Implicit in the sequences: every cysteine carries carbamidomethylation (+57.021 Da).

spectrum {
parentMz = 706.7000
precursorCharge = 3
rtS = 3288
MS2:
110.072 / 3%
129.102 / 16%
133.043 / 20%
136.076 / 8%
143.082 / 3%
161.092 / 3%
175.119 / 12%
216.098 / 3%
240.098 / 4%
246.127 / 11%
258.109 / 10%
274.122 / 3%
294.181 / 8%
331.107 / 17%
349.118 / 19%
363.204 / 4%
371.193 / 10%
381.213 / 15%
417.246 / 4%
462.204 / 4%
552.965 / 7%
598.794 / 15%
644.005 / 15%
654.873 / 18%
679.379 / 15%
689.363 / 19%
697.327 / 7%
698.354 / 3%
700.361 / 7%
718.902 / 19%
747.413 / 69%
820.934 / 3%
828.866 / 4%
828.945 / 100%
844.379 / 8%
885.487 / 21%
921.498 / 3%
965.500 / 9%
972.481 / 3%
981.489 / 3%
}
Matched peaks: 133.043 = immonium C(cam), 136.076 = immonium Y, 161.092 = a2, 175.119 = y1, 246.127 = CI-CO internal, 274.122 = CI internal, 331.107 = b3-H2O, 349.118 = b3, 417.246 = y3, 462.204 = b4, 644.005 = y17+++, 654.873 = y11++, 718.902 = y13++, 747.413 = y14++, 828.945 = y15++, 885.487 = y16++, 965.500 = y17++, 972.481 = b18++
First choice: STCIYGGAPKGPQIRDLER (confidence 0.90)
Elemental formula: C90H148N28O29S; Monoisotopic mass: 2117.0688 Da; Cleavages seen: 8 of 18; Precursor neutral mass: 2117.078 Da; Order not shown by the fragments: S1-T2, G7-A8, P9-D16, L17-E18

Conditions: Sample origin: Homo sapiens. Experimental condition: strain: K562; material: nuclear fraction; extract: total protein; method: nanoLC-MS/MS Q Exactive Plus, data-dependent; fraction: unfractionated. Digestion enzyme: trypsin. How were the ions fragmented? By HCD.